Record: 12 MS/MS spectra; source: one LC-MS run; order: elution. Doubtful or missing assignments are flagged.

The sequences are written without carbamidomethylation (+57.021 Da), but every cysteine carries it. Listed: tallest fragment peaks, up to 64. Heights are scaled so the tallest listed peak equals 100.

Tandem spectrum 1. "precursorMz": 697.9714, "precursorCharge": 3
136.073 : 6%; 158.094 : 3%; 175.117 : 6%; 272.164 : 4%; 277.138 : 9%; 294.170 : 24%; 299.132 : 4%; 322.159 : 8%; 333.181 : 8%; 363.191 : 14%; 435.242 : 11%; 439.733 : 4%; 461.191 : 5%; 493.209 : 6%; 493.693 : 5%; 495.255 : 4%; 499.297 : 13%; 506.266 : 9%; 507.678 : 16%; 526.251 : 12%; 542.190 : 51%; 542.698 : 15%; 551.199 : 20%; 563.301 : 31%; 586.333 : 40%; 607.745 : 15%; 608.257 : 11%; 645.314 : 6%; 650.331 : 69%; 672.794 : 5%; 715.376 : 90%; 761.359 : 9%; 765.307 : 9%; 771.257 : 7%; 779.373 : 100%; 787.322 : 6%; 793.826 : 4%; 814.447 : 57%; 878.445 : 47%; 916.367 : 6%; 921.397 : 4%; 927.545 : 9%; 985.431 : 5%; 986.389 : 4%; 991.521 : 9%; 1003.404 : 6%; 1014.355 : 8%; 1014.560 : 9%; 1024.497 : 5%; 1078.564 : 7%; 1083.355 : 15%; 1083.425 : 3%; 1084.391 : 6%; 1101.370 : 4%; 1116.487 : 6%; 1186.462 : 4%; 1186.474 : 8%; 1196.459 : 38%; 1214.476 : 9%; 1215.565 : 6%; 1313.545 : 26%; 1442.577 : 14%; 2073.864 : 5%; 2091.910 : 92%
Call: RHS(ph)YM(ox)GGESLVESGALM(ox)R
Probability: 0.99
Lower-ranked matches: none
Precursor mass error: +0.4 ppm | Cleavages seen: 12 of 17 | Measured neutral mass: 2090.892 Da | Order taken from the database: R1-H2, S3-M5, G6-E8
Interpreted peaks: imm. Y at 136.073, y1-NH3 at 158.094, y1 at 175.117, b2-NH3 at 277.138, b2 at 294.170, y2 at 322.159, b3-H3PO4 at 363.191, y3 at 435.242, y8++ at 439.733, y4 at 506.266, b8++ at 507.678, b4-H3PO4 at 526.251, b9-H2O++ at 542.190, b9++ at 551.199, y5 at 563.301, y6-CH4SO at 586.333, b10++ at 607.745, y6 at 650.331, b12-H3PO4++ at 672.794, y7-CH4SO at 715.376, y7-H2O at 761.359, b13++ at 765.307, b5 at 771.257, y7 at 779.373, b7-H3PO4 at 787.322, b14++ at 793.826, y8-CH4SO at 814.447, y8 at 878.445, b8-H3PO4 at 916.367, y9 at 991.521, b9-H3PO4 at 1003.404, b8 at 1014.355, y10-CH4SO at 1014.560, y10 at 1078.564, b9-H2O at 1083.355, b9 at 1101.370, b10-H3PO4 at 1116.487, a10 at 1186.474, b10-H2O at 1196.459, b10 at 1214.476, b11-H3PO4 at 1215.565, b11 at 1313.545, b12 at 1442.577, precursor at 2091.910

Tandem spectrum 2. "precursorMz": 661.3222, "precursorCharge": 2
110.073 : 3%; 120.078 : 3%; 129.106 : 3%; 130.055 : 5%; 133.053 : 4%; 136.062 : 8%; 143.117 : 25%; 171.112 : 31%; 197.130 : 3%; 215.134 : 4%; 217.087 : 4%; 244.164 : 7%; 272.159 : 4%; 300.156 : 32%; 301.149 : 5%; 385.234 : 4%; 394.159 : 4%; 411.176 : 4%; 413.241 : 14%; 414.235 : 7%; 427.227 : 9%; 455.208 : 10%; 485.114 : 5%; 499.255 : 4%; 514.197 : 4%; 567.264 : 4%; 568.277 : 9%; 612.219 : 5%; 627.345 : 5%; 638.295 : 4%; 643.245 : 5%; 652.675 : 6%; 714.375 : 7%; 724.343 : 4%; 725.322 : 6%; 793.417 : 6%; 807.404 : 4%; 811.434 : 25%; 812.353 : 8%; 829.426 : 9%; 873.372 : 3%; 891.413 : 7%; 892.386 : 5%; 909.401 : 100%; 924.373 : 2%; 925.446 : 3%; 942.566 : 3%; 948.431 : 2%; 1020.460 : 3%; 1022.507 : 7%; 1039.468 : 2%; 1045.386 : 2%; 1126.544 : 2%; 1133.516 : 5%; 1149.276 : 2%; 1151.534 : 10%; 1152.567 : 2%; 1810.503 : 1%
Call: AVEIPSSINS(ph)PK
Probability: 0.99
Lower-ranked matches: none
Precursor mass error: -2.1 ppm | Cleavages seen: 7 of 11 | Measured neutral mass: 1320.630 Da | Order taken from the database: A1-V2, I8-S10, P11-K12
Interpreted peaks: a2 at 143.117, b2 at 171.112, y2 at 244.164, a3 at 272.159, b3 at 300.156, b4 at 413.241, y4-H3PO4 at 427.227, y8++ at 455.208, y10-H2O++ at 567.264, y6-H3PO4 at 627.345, y5 at 638.295, y7-H3PO4 at 714.375, y6 at 725.322, y8-H3PO4 at 811.434, y7 at 812.353, y8-NH3 at 892.386, y8 at 909.401, y9 at 1022.507, y10-H2O at 1133.516, y10 at 1151.534

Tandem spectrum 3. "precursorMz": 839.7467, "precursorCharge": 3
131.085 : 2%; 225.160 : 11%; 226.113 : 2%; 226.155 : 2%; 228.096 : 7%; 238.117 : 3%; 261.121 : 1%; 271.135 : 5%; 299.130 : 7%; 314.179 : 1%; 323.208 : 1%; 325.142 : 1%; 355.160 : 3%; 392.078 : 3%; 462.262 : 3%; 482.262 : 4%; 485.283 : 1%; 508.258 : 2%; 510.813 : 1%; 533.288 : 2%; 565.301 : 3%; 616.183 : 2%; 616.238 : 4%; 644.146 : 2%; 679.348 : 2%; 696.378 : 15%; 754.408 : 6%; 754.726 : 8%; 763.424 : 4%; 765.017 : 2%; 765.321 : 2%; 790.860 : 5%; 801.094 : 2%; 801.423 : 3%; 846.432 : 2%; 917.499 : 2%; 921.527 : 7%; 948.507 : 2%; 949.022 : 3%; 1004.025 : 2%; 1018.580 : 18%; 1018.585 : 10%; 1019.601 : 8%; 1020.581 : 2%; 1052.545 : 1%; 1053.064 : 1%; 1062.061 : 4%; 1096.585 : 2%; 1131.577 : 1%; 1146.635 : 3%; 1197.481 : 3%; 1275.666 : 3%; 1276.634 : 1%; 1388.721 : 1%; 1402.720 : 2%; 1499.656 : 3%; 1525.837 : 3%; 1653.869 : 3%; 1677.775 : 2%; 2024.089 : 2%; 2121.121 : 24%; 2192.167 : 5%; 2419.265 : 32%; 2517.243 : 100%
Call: S(ph)ASAPQELQHLEQPPKPQQPAR
Probability: 0.70
Lower-ranked matches: SAS(ph)APQELQHLEQPPKPQQPAR [0.30]
Measured neutral mass: 2516.218 Da
Interpreted peaks (first sequence): b3-H3PO4 at 228.096, b4-H3PO4 at 299.130, internal PPK at 323.208, internal PQE at 355.160, y10-NH3++ at 565.301, y6-NH3 at 679.348, y6 at 696.378, y13-H2O++ at 754.408, y13++ at 763.424, y8 at 921.527, y16++ at 948.507, y17-NH3++ at 1004.025, y9 at 1018.580, y18-NH3++ at 1052.545, y19++ at 1096.585, y20-NH3++ at 1131.577, y10 at 1146.635, y11 at 1275.666, b13 at 1499.656, y13 at 1525.837, y14 at 1653.869, y17 at 2024.089, y18 at 2121.121, y19 at 2192.167

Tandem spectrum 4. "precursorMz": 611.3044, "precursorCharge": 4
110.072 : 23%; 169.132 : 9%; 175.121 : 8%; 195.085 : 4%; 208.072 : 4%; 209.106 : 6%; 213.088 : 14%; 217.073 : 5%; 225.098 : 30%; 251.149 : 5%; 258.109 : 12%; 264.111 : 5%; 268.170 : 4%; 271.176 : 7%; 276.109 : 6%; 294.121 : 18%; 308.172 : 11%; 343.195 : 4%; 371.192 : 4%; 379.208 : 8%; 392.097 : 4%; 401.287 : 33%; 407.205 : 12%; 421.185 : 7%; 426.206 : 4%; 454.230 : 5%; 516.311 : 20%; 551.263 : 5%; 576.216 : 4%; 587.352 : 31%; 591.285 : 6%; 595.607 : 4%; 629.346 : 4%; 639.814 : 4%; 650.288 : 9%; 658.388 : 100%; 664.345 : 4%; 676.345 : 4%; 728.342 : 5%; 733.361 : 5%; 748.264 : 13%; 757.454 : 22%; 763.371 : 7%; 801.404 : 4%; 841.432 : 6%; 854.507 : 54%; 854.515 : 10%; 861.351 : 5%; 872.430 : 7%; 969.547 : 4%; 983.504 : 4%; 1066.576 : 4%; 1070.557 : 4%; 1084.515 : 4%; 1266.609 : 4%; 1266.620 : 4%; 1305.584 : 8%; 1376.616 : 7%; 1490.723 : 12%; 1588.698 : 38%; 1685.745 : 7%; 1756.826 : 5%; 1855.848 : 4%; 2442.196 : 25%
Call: SHS(ph)IAGDLHGIHAPDPVAADILR
Probability: 0.98
Lower-ranked matches: none
Precursor mass error: +1.3 ppm | Cleavages seen: 15 of 22 | Measured neutral mass: 2441.188 Da | Order taken from the database: S1-H2, I4-A5, G6-D7, H9-H12
Interpreted peaks: imm. H at 110.072, y1 at 175.121, internal PD at 213.088, b2 at 225.098, internal LH at 251.149, internal AAD at 258.109, y2-NH3 at 271.176, b3-H3PO4 at 294.121, internal LHG at 308.172, internal AADI at 371.192, internal GIHA at 379.208, b3 at 392.097, y3 at 401.287, b4-H3PO4 at 407.205, internal HAPD at 421.185, internal PVAAD at 454.230, y4 at 516.311, b5 at 576.216, y5 at 587.352, b17+++ at 595.607, b13-H3PO4++ at 639.814, b7-H3PO4 at 650.288, y6 at 658.388, b14-H2O++ at 728.342, b7 at 748.264, y7 at 757.454, b8-H3PO4 at 763.371, y8 at 854.507, b8 at 861.351, y9 at 969.547, y10 at 1066.576, b11-H3PO4 at 1070.557, b12 at 1305.584, b13 at 1376.616, b15-H3PO4 at 1490.723, b15 at 1588.698, b16 at 1685.745, b18 at 1855.848, precursor at 2442.196

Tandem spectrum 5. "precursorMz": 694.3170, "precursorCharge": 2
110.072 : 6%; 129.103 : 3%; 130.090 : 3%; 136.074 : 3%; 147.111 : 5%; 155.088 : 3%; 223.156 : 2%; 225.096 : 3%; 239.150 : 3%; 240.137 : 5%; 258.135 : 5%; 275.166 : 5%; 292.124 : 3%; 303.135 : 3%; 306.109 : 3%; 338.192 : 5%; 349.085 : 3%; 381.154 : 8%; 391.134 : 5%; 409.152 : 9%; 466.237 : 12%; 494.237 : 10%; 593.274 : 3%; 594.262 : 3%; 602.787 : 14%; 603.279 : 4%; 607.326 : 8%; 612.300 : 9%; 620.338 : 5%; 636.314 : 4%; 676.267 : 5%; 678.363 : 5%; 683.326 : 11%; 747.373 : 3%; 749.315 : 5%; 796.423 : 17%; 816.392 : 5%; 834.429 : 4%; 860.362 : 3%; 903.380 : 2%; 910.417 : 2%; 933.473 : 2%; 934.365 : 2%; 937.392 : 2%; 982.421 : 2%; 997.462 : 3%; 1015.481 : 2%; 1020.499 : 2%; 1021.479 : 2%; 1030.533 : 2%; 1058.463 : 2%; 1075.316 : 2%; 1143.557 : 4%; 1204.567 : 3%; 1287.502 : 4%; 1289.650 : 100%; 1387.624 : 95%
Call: LSS(ph)SHLASSYQK
Probability: 0.60
Lower-ranked matches: LS(ph)SSHLASSYQK [0.35]; LSSS(ph)HLASSYQK [0.05]
Measured neutral mass: 1386.619 Da
Interpreted peaks (first sequence): imm. H at 110.072, y1-H2O at 129.103, imm. Y at 136.074, y1 at 147.111, y2 at 275.166, b5-H3PO4 at 494.237, y10++ at 594.262, b6-H3PO4 at 607.326, y5 at 612.300, b7-H3PO4 at 678.363, y6 at 683.326, y7 at 796.423, y8 at 933.473, b10-H3PO4 at 1015.481, y9 at 1020.499, b11-H3PO4 at 1143.557, precursor at 1387.624

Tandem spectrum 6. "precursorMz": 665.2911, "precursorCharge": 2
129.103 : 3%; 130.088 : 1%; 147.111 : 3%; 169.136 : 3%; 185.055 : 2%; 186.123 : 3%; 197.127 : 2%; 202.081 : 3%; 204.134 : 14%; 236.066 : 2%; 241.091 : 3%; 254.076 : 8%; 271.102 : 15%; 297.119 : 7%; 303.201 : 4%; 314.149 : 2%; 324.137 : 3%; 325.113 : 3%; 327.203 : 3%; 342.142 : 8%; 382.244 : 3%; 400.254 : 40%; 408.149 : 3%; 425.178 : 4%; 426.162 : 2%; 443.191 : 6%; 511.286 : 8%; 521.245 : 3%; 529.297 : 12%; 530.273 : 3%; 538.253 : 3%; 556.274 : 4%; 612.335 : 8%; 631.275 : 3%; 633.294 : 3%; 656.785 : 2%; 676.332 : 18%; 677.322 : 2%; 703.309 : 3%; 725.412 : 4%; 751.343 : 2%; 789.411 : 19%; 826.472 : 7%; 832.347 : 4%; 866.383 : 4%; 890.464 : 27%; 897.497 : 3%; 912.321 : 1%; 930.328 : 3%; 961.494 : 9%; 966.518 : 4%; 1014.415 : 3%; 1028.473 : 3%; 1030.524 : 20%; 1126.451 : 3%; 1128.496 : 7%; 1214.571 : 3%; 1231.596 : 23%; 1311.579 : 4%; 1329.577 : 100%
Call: SNS(ph)ATLM(ox)EPVGK
Probability: 0.99
Lower-ranked matches: none
Precursor mass error: -0.5 ppm | Cleavages seen: 10 of 11 | Measured neutral mass: 1328.568 Da | Order taken from the database: S1-N2
Interpreted peaks: y1-H2O at 129.103, y1-NH3 at 130.088, y1 at 147.111, b2-NH3 at 185.055, y2-H2O at 186.123, internal PV at 197.127, b2 at 202.081, y2 at 204.134, b3-H3PO4 at 271.102, y3 at 303.201, b4-H3PO4 at 342.142, y4-H2O at 382.244, y4 at 400.254, b5-H3PO4 at 443.191, y5-H2O at 511.286, y5 at 529.297, b6-H3PO4 at 556.274, y6-CH4SO at 612.335, precursor-CH4SO++ at 633.294, y6 at 676.332, b7-H3PO4 at 703.309, y7-CH4SO at 725.412, y7 at 789.411, b8-H3PO4 at 832.347, y8 at 890.464, y9-CH4SO at 897.497, b8-H2O at 912.321, b8 at 930.328, y9 at 961.494, b10-H3PO4 at 1028.473, y10-H3PO4 at 1030.524, b10 at 1126.451, y10 at 1128.496, precursor at 1329.577

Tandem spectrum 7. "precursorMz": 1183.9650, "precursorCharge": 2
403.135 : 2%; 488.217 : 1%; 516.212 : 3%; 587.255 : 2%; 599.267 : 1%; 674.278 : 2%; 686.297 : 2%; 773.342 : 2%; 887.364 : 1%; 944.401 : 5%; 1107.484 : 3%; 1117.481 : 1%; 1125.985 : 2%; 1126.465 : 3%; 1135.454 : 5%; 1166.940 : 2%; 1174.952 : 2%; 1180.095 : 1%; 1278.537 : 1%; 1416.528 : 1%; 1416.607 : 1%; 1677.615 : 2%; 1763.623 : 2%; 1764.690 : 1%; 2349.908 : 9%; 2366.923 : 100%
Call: QM(ox)SGLASSGS(ph)SGNYGNSSSSSYR
Probability: 0.40
Lower-ranked matches: QM(ox)SGLASS(ph)GSSGNYGNSSSSSYR [0.30]; QM(ox)SGLASSGSS(ph)GNYGNSSSSSYR [0.15]
Measured neutral mass: 2365.915 Da
Interpreted peaks (first sequence): b4-NH3 at 403.135, b5-NH3 at 516.212, b6-NH3 at 587.255, y5 at 599.267, b7-NH3 at 674.278, y6 at 686.297, y7 at 773.342, y8 at 887.364, y9 at 944.401, y10 at 1107.484, precursor-H2O++ at 1174.952, y12 at 1278.537, b15-CH4SO at 1416.528, y17 at 1763.623

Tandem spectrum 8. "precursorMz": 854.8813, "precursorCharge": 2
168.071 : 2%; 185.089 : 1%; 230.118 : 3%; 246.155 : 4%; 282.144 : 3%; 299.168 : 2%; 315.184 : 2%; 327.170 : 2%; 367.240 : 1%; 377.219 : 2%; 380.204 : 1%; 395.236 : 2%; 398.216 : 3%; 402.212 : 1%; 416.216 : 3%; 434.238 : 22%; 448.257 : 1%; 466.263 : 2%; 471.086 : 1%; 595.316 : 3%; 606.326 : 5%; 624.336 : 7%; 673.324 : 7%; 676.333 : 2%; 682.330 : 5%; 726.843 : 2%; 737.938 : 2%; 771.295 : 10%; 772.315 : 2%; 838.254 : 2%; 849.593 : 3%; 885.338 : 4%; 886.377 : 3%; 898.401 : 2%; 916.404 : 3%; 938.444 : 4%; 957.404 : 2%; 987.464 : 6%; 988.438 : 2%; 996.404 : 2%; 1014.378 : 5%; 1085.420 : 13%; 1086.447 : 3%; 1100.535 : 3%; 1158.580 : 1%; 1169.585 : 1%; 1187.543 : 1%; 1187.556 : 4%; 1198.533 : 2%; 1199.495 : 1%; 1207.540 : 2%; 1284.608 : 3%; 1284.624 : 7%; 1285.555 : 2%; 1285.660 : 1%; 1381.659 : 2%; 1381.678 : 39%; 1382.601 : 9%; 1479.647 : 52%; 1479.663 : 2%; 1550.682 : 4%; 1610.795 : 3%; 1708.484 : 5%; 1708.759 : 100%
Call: SAAPPSIAENPSSSS(ph)AR
Probability: 0.60
Lower-ranked matches: SAAPPSIAENPSSS(ph)SAR [0.25]; SAAPPSIAENPSS(ph)SSAR [0.05]; SAAPPSIAENPS(ph)SSSAR [0.05]
Measured neutral mass: 1707.748 Da
Interpreted peaks (first sequence): b3 at 230.118, y2 at 246.155, internal PPS at 282.144, b4 at 327.170, y4-H3PO4 at 402.212, internal PPSIA at 466.263, b7-H2O at 606.326, b7 at 624.336, y7-H3PO4 at 673.324, y15-H3PO4++ at 726.843, y7 at 771.295, y8 at 885.338, y9-H3PO4 at 916.404, b10 at 938.444, y10-H3PO4 at 987.464, y9 at 1014.378, y10 at 1085.420, y11-H3PO4 at 1100.535, y12-H3PO4 at 1187.556, y11 at 1198.533, y13-H3PO4 at 1284.624, y12 at 1285.555, y14-H3PO4 at 1381.678, y13 at 1382.601, y14 at 1479.647, y15 at 1550.682, precursor at 1708.759

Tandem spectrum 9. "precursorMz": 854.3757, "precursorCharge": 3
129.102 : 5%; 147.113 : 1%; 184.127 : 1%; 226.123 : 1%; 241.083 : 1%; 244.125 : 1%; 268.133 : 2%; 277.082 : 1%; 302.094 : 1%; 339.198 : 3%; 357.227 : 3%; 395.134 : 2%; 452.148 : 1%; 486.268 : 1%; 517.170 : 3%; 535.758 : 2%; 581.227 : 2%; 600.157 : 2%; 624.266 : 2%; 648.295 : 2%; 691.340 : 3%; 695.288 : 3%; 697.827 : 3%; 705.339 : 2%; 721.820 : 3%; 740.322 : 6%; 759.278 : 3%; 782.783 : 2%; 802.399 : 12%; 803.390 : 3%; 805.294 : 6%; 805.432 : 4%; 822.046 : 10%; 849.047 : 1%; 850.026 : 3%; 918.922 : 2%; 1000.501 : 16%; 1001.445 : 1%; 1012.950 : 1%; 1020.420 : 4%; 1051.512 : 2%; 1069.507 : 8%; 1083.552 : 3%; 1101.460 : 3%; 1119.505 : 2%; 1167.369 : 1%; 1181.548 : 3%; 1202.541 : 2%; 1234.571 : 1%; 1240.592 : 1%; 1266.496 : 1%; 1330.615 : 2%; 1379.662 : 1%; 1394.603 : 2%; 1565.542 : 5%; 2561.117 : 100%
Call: DKLEM(ox)EEEVM(ox)KS(ph)PTPSAGDEVK
Probability: 0.90
Lower-ranked matches: none
Precursor mass error: +3.6 ppm | Cleavages seen: 9 of 21 | Measured neutral mass: 2560.105 Da | Order taken from the database: D1-K2, L3-E8, P13-T14, S16-V21
Interpreted peaks: y1-H2O at 129.102, y1 at 147.113, b2 at 244.125, b3-H2O at 339.198, y12++ at 648.295, y7 at 705.339, y13++ at 721.820, y8 at 802.399, y10 at 1000.501, b8 at 1020.420, y11-H3PO4 at 1069.507, b9-H2O at 1101.460, b9 at 1119.505, b11-CH4SO at 1330.615, b11 at 1394.603, precursor at 2561.117

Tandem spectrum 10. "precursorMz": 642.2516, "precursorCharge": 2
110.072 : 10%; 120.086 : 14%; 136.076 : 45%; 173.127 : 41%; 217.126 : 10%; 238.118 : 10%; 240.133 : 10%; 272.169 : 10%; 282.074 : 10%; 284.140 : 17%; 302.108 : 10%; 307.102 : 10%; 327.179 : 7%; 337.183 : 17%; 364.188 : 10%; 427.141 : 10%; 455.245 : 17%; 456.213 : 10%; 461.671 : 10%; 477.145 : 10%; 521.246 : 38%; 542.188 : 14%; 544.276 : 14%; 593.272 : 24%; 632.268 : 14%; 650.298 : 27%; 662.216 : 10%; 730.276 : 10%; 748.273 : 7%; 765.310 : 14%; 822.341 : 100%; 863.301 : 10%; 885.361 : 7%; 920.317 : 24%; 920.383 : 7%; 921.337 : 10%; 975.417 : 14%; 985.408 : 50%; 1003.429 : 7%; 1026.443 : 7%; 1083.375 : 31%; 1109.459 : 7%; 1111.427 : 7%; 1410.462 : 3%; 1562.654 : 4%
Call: SLYGDEGYGS(ph)R
Probability: 0.99
Lower-ranked matches: none
Precursor mass error: +1.5 ppm | Cleavages seen: 5 of 10 | Measured neutral mass: 1282.489 Da | Order taken from the database: S1-L2, E6-Y8, G9-R11
Interpreted peaks: imm. Y at 136.076, a2 at 173.127, b3 at 364.188, y5-H3PO4 at 521.246, y9++ at 542.188, precursor-H3PO4++ at 593.272, y6-H3PO4 at 650.298, y6 at 748.273, y7-H3PO4 at 765.310, y8-H3PO4 at 822.341, y7 at 863.301, b8 at 885.361, y8 at 920.317, y9-H3PO4 at 985.408, y9 at 1083.375

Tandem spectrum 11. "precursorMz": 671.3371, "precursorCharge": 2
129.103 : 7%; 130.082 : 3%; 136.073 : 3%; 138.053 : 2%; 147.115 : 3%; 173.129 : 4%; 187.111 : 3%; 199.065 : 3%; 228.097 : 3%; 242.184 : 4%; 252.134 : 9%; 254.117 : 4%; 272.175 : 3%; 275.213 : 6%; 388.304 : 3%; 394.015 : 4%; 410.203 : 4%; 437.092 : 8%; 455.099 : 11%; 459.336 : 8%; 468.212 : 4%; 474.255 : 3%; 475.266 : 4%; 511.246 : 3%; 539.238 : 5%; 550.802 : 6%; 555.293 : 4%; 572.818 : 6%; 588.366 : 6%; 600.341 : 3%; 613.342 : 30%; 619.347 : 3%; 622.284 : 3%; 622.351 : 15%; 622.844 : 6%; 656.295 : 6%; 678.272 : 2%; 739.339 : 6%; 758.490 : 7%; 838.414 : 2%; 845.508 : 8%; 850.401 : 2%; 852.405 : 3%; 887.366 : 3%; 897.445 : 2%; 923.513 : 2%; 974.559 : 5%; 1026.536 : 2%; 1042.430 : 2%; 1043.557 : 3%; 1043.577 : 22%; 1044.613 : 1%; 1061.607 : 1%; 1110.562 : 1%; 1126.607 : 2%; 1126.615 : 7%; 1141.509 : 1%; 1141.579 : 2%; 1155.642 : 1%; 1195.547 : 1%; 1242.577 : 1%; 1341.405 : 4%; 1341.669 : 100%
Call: VTS(ph)ESGLEALKK
Probability: 0.65
Lower-ranked matches: VT(ph)SESGLEALKK [0.30]
Measured neutral mass: 1340.660 Da
Interpreted peaks (first sequence): y1-H2O at 129.103, y1 at 147.115, a2 at 173.129, y4 at 459.336, y11-H3PO4++ at 572.818, y5 at 588.366, precursor-H3PO4++ at 622.351, y7 at 758.490, y8 at 845.508, y9 at 974.559, y10-H3PO4 at 1043.577, b11 at 1195.547, y11 at 1242.577, precursor at 1341.669

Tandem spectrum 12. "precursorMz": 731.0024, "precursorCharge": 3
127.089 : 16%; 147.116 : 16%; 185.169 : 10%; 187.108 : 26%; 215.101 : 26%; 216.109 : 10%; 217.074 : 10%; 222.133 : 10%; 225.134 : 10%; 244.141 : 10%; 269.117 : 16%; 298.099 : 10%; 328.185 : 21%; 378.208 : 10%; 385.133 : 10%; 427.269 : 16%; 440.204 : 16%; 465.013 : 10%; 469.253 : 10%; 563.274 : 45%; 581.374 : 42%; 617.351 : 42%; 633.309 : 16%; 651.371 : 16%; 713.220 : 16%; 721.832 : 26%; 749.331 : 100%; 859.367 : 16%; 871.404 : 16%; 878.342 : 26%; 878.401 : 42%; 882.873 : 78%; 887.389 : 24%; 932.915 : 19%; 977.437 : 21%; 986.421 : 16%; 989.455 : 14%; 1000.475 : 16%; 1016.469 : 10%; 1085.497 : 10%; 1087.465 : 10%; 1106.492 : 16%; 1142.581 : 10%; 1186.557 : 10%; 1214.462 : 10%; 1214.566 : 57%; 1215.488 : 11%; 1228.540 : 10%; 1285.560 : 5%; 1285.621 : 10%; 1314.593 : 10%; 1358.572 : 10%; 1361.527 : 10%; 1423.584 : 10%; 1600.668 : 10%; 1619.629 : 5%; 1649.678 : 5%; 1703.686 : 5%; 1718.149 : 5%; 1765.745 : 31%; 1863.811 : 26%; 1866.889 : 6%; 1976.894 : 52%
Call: DVLVEDREEEVEGEGETEK
Probability: 0.90
Lower-ranked matches: none
Precursor mass error: +1.9 ppm | Cleavages seen: 7 of 18 | Measured neutral mass: 2189.985 Da | Order taken from the database: D1-V2, E5-E9, V11-E12, G13-E14, G15-K19
Interpreted peaks: a2 at 187.108, b2 at 215.101, b3 at 328.185, y5 at 563.274, b12++ at 721.832, y7 at 749.331, y15++ at 882.873, y9 at 977.437, b9 at 1085.497, y10 at 1106.492, a10 at 1186.557, b10 at 1214.566, y16 at 1863.811, y17 at 1976.894

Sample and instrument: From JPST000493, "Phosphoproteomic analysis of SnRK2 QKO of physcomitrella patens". Experimental condition: organism: Physcomitrella patens. Digestion: trypsin. The spectra were recorded on TripleTOF 5600.